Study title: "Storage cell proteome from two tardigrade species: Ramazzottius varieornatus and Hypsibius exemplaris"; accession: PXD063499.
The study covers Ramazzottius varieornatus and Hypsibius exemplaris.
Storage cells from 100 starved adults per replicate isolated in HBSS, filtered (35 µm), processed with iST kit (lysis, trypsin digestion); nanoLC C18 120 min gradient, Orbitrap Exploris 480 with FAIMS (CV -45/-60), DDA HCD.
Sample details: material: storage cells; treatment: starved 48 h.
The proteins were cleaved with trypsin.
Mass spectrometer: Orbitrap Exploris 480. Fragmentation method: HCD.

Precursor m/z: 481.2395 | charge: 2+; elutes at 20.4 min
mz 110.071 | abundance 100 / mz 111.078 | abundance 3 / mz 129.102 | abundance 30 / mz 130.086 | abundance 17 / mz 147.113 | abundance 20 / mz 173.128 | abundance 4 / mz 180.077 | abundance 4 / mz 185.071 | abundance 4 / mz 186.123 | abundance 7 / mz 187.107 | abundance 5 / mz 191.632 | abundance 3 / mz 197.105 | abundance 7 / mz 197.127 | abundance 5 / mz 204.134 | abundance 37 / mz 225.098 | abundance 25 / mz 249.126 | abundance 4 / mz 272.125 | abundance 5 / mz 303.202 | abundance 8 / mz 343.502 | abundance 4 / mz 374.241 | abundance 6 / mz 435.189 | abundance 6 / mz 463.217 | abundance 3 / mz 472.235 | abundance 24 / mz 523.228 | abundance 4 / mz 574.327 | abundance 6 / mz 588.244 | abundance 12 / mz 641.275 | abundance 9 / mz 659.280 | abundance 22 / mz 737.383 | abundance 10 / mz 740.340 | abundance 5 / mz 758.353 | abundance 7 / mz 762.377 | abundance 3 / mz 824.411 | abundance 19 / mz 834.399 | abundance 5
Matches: {"HSYAEAVGK": 0.99}
Mods: none
Formula: C42H64N12O14
Calculated monoisotopic mass: 960.4665 Da
Precursor error: -2.1 ppm
Observed mass: 960.464 Da
Peaks accounted for:
  110.071 imm(H)
  129.102 y1-H2O
  130.086 y1-NH3
  147.113 y1
  186.123 y2-H2O
  187.107 y2-NH3
  197.105 a2
  204.134 y2
  225.098 b2
  272.125 AEA internal
  303.202 y3
  374.241 y4
  435.189 YAEA internal
  472.235 prec-H2O²⁺
  574.327 y6
  588.244 b5
  641.275 b6-H2O
  659.280 b6
  737.383 y7
  740.340 b7-H2O
  758.353 b7
  824.411 y8